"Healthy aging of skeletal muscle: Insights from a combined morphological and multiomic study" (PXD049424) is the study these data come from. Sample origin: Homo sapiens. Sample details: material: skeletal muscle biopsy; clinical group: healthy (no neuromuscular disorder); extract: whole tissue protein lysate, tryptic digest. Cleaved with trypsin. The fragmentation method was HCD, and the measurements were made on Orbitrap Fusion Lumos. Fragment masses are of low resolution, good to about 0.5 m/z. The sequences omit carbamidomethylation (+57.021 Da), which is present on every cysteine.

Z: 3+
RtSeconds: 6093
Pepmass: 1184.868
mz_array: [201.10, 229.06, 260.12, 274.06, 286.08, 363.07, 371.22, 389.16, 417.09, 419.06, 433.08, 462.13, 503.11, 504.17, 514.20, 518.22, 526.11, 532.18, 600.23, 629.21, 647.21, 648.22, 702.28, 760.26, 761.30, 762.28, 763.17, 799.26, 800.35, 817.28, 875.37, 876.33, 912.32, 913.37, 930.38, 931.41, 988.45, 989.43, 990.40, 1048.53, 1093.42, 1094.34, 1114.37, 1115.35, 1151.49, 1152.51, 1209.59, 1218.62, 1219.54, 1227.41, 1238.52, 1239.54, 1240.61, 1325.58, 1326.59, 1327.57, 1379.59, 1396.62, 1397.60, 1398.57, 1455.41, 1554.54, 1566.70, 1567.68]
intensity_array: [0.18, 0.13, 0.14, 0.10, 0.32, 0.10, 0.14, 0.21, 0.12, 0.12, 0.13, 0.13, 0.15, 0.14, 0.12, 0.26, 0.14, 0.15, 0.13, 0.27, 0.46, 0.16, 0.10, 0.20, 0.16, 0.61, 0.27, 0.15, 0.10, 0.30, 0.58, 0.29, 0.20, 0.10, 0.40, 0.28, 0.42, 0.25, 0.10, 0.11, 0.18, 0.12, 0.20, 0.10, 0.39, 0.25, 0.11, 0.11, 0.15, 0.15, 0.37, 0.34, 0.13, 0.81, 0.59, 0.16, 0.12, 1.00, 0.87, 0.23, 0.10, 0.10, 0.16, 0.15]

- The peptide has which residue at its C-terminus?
  Lysine, K.

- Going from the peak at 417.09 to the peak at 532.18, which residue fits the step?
  The gap comes to 115.09. The residue that fits is aspartate (D), residue mass 115.03.

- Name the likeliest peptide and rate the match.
  DLGMDDLGIYSCDVTDTDGIASSYLIDEEELK (0.99)

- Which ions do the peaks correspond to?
  y12	1396.62
y12 isotope	1397.60
y11	1325.58
y6	762.28
y11 isotope	1326.59
y7	875.37
b6 or y5	647.21
y8	988.45
b9	930.38
y9	1151.49
y10	1238.52
y10 isotope	1239.54
b3	286.08
b8	817.28
y7 isotope	876.33
b9 isotope	931.41
y6 isotope	763.17
y5-H2O or b6-H2O	629.21
y4	518.22
y8 isotope	989.43
y3	389.16
b21++	1114.37
b7	760.26
b9-H2O	912.32
b10	1093.42
a2	201.10
y14	1566.70
y14 isotope	1567.68
b8-H2O	799.26
b5	532.18
y3-H2O	371.22
y2	260.12
b2	229.06
b10 isotope	1094.34
b5-H2O	514.20
b4	417.09
y12-NH3	1379.59
b14	1554.54
b9-H2O isotope	913.37
b13	1455.41

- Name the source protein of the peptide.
  Myomesin-1 (MYOM1, P52179), residues 1199 to 1230.

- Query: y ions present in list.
  y2, y3, y4, y6, y7, y8, y9, y10, y11, y12 and y14.